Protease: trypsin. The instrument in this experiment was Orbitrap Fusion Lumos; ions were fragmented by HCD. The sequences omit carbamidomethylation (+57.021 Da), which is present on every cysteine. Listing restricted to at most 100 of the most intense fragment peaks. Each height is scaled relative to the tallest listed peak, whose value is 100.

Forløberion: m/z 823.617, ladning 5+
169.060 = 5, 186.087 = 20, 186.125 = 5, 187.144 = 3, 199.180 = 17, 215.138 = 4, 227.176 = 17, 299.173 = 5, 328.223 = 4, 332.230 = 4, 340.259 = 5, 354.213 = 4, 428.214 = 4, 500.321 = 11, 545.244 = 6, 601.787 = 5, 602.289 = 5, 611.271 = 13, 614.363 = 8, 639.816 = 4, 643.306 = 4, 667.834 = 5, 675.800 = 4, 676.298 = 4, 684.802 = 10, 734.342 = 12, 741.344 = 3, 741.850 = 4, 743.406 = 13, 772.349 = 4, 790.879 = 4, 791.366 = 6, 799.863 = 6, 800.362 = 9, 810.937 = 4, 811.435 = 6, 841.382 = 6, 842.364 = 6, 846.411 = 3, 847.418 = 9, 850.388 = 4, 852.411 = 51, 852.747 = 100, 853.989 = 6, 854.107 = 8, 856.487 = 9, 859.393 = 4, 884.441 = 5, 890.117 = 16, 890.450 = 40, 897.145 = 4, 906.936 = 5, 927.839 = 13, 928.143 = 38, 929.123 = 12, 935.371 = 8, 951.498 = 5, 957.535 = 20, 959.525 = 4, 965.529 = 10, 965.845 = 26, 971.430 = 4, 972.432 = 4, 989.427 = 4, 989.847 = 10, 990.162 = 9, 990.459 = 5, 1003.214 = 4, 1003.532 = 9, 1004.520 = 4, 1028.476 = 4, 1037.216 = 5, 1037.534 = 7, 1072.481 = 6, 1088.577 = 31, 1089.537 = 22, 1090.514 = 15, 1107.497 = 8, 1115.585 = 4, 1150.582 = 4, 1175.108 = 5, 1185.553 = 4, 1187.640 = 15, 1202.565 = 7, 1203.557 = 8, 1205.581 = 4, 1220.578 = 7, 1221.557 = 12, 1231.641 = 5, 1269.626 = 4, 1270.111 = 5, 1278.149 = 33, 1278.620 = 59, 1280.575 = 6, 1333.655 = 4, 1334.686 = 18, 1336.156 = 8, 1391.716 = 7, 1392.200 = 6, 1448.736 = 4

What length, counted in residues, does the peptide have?
Length: 36 residues.

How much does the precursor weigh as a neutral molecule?
A neutral mass of 4113.049 Da follows from (m/z − 1.00728) × 5.

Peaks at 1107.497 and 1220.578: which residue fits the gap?
The spacing comes out at 113.081. That corresponds to leucine or isoleucine (L/I), residue mass 113.084.

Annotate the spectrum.
332.23: y3 +GKK
500.32: y5 +PA
614.36: y6 +N
743.41: y7 +E
856.49: y8 +I
957.54: y9 +T
1088.58: y10 +M
1187.64: y11 +V
810.94: y15++
852.41: y22+++
1334.69: y23++ +I
890.12: y23+++
1003.21: y26+++ +LLI
186.09: b2 +AN
299.17: b3 +I
428.21: b4 +E
643.31: b6 +NT
772.35: b7 +E
859.39: b8 +S
1107.50: b10 +FT
1220.58: b11 +L
1333.66: b12 +L
1205.58: b31+++
1269.63: y22-NH3++
169.06: b2-NH3
841.38: b8-H2O
842.36: b8-NH3
989.43: b9-NH3
1202.57: b11-H2O
1203.56: b11-NH3
328.22: int TLL
340.26: int LLI
354.21: int PAGK
811.44: y15++ M+1
852.75: y22+++ M+1
890.45: y23+++ M+1

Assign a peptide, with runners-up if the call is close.
- ANIENTESFTLLIIPECNRYDTGKFVMTIENPAGKK (prob. 0.99)